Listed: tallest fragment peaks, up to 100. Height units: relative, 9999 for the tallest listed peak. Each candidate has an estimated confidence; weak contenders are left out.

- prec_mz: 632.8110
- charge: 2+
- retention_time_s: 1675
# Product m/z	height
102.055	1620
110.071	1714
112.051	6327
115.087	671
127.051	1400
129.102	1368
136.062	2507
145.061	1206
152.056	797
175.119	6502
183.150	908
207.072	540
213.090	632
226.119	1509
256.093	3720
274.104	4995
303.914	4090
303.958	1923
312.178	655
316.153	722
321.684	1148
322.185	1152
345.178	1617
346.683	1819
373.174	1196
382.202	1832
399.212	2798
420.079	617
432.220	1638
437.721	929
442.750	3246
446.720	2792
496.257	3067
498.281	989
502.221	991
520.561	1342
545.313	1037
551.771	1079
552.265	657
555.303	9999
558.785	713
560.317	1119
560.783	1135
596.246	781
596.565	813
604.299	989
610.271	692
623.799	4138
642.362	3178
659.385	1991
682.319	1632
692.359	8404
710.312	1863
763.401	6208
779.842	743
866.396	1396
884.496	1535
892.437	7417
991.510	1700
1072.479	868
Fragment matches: 102.055: immonium E; 110.071: immonium H; 127.051: b2-H2O; 145.061: b2; 175.119: y1; 256.093: b3-H2O; 274.104: b3; 312.178: y2; 316.153: int SEV; 345.178: a4; 346.683: y6²⁺; 373.174: b4; 382.202: y7²⁺; 399.212: y3; 437.721: y8-H2O²⁺; 446.720: y8²⁺; 496.257: y9²⁺; 498.281: y4; 502.221: b5; 551.771: y10-H2O²⁺; 552.265: y10-NH3²⁺; 555.303: y5; 560.783: y10²⁺; 604.299: y11²⁺; 623.799: prec-H2O²⁺; 682.319: a7; 692.359: y6; 710.312: b7; 763.401: y7; 866.396: b9; 892.437: y8; 991.510: y9; 1072.479: b11-H2O
Call: GSEVEAHGVSHR - 90%
Mods: none
Formula: C51H81N19O19
Precursor error: +9.4 ppm
Matched intensity: 67%
Cleavages seen: 11 of 11
From protein: Synemin (Synm, Q70IV5)
Location: 1470-1481
Species: Mus musculus
Peptide ends: one end was not made by the enzyme

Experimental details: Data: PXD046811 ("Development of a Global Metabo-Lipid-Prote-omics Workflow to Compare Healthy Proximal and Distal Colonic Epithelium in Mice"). The sample material stems from Mus musculus. Sample details: genotype: wild type; health: healthy. Proteins were proteolysed with trypsin. Spectra were acquired by HCD fragmentation; the instrument was Q Exactive HF-X.